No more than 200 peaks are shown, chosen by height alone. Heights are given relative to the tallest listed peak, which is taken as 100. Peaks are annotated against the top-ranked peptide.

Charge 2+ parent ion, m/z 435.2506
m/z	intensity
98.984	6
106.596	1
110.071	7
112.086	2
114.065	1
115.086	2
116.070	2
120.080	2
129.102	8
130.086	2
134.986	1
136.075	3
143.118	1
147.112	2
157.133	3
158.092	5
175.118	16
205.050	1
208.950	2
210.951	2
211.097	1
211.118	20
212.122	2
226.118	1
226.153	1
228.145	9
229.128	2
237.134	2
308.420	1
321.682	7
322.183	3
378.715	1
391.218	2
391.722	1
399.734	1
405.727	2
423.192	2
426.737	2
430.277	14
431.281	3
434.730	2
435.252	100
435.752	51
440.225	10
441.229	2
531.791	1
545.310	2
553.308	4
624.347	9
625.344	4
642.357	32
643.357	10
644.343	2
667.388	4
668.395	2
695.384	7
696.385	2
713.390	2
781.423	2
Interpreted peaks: 112.086 is imm. R-NH3; 158.092 is y1-NH3; 175.118 is y1; 211.118 is b2-NH3; 212.122 is b2-NH3 iso1; 228.145 is b2; 229.128 is y2-NH3; 321.682 is y6²⁺; 322.183 is y6²⁺ iso1; 391.218 is y7-NH3²⁺; 391.722 is y7-NH3²⁺ iso1; 399.734 is y7²⁺; 426.737 is prec-NH3²⁺; 430.277 is y4; 431.281 is y4 iso1; 435.252 is prec²⁺; 435.752 is prec²⁺ iso1; 440.225 is b4; 441.229 is b4 iso1; 545.310 is y5; 553.308 is b5; 624.347 is b6; 625.344 is b6 iso1; 642.357 is y6; 643.357 is y6 iso1; 667.388 is a7; 668.395 is a7 iso1; 695.384 is b7; 696.385 is b7 iso1
Candidate: ARPDLAAR
Probability: 0.99
Other contenders: none close
PTMs: none; Formula: C36H64N14O11; Precursor error: -1.4 ppm; Cleavages seen: 7 of 7; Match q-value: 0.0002; Precursor neutral mass: 868.487 Da; Order not fixed by the main ion series: none

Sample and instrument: Organism of origin: Homo sapiens. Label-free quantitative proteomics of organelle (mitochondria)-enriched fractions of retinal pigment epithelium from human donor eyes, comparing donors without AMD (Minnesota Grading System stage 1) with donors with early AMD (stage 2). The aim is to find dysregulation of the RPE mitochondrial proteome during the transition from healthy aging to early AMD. Sample conditions: material: retinal pigment epithelium, organelle-enriched fraction; clinical group: no AMD (Minnesota Grading System stage 1). Proteolysis: trypsin. The mass spectrometer was Orbitrap Fusion Lumos.